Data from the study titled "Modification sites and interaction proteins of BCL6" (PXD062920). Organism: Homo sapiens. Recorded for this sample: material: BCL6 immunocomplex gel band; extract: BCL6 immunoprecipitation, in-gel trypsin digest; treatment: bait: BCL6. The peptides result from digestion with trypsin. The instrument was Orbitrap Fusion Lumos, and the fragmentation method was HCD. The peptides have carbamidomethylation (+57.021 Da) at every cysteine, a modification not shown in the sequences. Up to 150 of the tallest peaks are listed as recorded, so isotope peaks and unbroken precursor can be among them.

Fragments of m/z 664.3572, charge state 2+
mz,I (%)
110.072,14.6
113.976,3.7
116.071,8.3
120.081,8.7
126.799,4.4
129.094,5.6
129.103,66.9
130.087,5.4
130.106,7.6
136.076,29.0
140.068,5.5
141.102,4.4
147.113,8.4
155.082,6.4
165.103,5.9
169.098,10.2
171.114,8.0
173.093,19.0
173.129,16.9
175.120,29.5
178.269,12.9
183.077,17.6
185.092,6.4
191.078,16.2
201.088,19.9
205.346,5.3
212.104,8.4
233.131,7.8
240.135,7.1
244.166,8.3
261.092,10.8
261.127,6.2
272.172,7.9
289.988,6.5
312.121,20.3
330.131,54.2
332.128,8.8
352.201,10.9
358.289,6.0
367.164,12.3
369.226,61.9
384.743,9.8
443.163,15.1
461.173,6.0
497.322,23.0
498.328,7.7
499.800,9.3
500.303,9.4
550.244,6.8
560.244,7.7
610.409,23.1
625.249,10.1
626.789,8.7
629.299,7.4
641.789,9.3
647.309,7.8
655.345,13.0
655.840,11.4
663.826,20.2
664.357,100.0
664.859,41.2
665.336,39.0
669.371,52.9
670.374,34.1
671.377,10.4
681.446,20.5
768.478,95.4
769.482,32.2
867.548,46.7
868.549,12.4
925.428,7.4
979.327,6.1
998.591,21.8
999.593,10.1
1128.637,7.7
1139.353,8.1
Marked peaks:
a2	173.09
y1	175.12
b2-H2O	183.08
b2	201.09
internal-EM	261.09
y2	272.17
b3-H2O	312.12
b3	330.13
internal-AEM	332.13
y3-NH3	352.20
y3	369.23
y7++	384.74
b4-H2O	443.16
b4	461.17
y4	497.32
y4 iso1	498.33
y9++	499.80
y9++ iso1	500.30
b5	560.24
y5	610.41
precursor-H2O++	655.35
precursor++	664.36
precursor++ iso1	664.86
y6	681.45
y7	768.48
y7 iso1	769.48
y8	867.55
y8 iso1	868.55
y9	998.59
y9 iso1	999.59
Matches:
1. EAEMVSAIKPPR, 99%
Chemical formula: C57H98N16O18S
Theoretical neutral mass: 1326.6966 Da
Precursor mass error: +2.5 ppm
Share of listed intensity explained: 57%
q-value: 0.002
Protein match: B-cell lymphoma 6 protein (BCL6, P41182)
Protein positions: 129-140
Species: Homo sapiens
Measured neutral mass: 1326.700 Da
Specificity: one end was not made by the enzyme